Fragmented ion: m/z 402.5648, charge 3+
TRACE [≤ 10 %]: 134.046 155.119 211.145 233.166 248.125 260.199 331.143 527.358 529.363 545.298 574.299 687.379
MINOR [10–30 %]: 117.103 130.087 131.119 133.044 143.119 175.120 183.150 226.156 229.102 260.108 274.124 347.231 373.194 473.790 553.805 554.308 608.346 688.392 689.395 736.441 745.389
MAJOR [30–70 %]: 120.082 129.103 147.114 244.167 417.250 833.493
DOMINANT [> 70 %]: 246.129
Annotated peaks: 147.114 y1, 260.199 y2, 347.231 y3, 608.346 y5, 736.441 y6, 833.493 y7, 417.250 y7++, 473.790 y8++, 553.805 y9++, 260.108 b2, 373.194 b3, 129.103 y1-H2O, 130.087 y1-NH3, 545.298 y9-NH3++, 574.299 internal PKNFS, 120.082 immonium F, 133.044 immonium C(cam)
Possible sequences:
1) VC[Carbamidomethyl]LPKNFSIK (high, 99%)
PTMs: carbamidomethylation on C2
Chemical formula: C55H92N14O14S
Calculated mass: 1204.6638 Da
Precursor mass error: +7.2 ppm
Explained intensity: 49%
Species: Homo sapiens
Measured neutral mass: 1204.673 Da
Order not fixed by the main ion series: N6-F7

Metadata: Sampled organism(s): Homo sapiens. The sample was digested using trypsin. Fragmentation: HCD.